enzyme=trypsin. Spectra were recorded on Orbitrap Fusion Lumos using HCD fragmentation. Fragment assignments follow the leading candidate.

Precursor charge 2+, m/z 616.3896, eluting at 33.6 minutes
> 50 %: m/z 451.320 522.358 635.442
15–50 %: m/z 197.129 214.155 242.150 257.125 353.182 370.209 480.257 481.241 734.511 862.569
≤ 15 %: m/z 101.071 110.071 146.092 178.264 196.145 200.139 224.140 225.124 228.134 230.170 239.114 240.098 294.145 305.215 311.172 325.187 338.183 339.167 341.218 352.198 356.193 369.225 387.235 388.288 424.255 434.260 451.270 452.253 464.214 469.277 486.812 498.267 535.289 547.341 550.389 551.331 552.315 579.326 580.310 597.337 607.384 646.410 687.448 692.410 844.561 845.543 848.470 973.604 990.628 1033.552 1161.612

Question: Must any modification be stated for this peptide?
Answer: Yes. Reportable: a TMTpro tag on K8.

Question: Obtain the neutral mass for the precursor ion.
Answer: Result 1230.765 Da; calc: (m/z − 1.00728) × 2.

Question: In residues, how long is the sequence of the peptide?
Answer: Residue count: 8.

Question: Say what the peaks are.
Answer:
ion	m/z
y(3)	635.442
y(2)	522.358
y(1)	451.320
b(3)-17	353.182
y(4)	734.511
b(3)	370.209
internal QQ	257.125
b(4)-17	481.241
a(2)	214.155
b(2)	242.150
y(5)	862.569
b(4)-18	480.257
b(2)-18	224.140
a(1)	101.071
b(3)-18	352.198
b(2)-17	225.124
parent-18^2	607.384
b(5)-17	580.310
y(5)-17	845.543
b(5)-18	579.326
internal QQV	356.193
b(4)	498.267
whole tag	305.215
y(6)	990.628
internal QV	228.134
y(6)-17	973.604
internal LQQV	469.277
internal QV-28	200.139
b(5)	597.337
b(6)-18	692.410
internal QVI	341.218

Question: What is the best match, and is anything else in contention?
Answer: QLQQVIAK[TMTpro], 99%